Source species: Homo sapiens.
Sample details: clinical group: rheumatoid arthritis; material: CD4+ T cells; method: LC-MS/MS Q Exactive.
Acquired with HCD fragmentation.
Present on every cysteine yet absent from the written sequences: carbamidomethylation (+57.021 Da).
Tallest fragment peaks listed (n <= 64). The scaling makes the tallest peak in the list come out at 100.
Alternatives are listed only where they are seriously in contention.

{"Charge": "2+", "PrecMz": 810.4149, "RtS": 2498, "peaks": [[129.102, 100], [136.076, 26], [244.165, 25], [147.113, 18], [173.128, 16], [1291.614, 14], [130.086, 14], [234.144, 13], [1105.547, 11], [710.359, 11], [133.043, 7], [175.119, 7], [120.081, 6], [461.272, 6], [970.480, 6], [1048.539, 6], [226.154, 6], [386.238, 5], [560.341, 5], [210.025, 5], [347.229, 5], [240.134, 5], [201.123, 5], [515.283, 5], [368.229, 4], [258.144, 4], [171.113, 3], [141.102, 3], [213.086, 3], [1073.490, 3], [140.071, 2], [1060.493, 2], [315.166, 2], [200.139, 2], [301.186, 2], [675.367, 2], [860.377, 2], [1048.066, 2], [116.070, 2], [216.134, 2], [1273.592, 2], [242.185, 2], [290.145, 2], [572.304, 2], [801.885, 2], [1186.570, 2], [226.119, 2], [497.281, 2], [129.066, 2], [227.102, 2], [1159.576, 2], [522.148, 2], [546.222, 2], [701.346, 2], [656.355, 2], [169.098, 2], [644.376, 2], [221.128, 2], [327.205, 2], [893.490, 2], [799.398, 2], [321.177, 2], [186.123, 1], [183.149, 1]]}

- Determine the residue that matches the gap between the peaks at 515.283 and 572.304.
  Observed 57.021, residue mass 57.021, matched to glycine (G).

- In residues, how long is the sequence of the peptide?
  It contains 15 residues.

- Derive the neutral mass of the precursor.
  From (m/z − 1.00728) × 2 we get 1618.815 Da.

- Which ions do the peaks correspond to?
  129.10 y(1)-H2O | 147.11 y(1) | 173.13 a(2) | 1291.61 y(12) | 130.09 y(1)-NH3 | 234.14 y(2) | 1105.55 y(10) | 710.36 y(13) 2+ | 120.08 F immonium | 461.27 y(4) | 1048.54 y(9) | 386.24 b(4) | 560.34 y(5) | 347.23 y(3) | 201.12 b(2) | 515.28 b(5) | 368.23 b(4)-H2O | 1060.49 b(10) | 315.17 internal KGE | 675.37 y(6) | 216.13 y(2)-H2O | 572.30 b(6) | 327.21 internal VNL

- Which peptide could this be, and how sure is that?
    SLKGEGPEFDVNLSK [confident, 99%]

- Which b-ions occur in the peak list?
  b2, b4, b5, b6 and b10.